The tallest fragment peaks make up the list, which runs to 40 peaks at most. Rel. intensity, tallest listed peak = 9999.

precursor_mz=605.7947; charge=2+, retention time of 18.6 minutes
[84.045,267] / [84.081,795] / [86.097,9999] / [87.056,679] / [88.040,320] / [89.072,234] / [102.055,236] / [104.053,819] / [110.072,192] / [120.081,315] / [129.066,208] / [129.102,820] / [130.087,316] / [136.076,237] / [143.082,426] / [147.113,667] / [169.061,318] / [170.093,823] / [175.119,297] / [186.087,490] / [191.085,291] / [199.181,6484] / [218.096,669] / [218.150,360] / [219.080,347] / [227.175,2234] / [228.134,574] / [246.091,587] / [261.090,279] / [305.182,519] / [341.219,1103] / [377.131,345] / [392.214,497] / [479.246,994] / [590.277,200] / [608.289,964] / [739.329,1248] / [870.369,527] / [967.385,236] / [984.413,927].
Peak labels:
y1 +K 147.113
y2 +A 218.150
y3 +S 305.182
y4 +S 392.214
y5 +S 479.246
y6 +E 608.289
y7 +M 739.329
y8 +M 870.369
y9 +N 984.413
b2 +LL 227.175
b3 +N 341.219
y1-H2O 129.102
y1-NH3 130.087
y6-H2O 590.277
y9-NH3 967.385
a2 199.181
internal NM-CO 218.096
internal LN 228.134
internal NM 246.091
internal ME 261.090
internal NMM 377.131
E-H2O immonium 84.045
K-NH3 immonium 84.081
L/I immonium 86.097
N immonium 87.056
E immonium 102.055
M immonium 104.053
Interpretation: LLNMMESSSAK, probability 0.99
Elemental formula: C49H87N13O18S2; Mass error: +1.2 ppm; Matched intensity: 88%; Bond coverage: 9 of 10; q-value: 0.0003; Residues the ladder does not order: none

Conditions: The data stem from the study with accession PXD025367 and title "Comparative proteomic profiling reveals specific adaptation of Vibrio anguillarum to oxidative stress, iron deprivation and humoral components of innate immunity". The sample under study is from Vibrio anguillarum. The digest was prepared with trypsin. Which instrument and fragmentation? Q Exactive and HCD.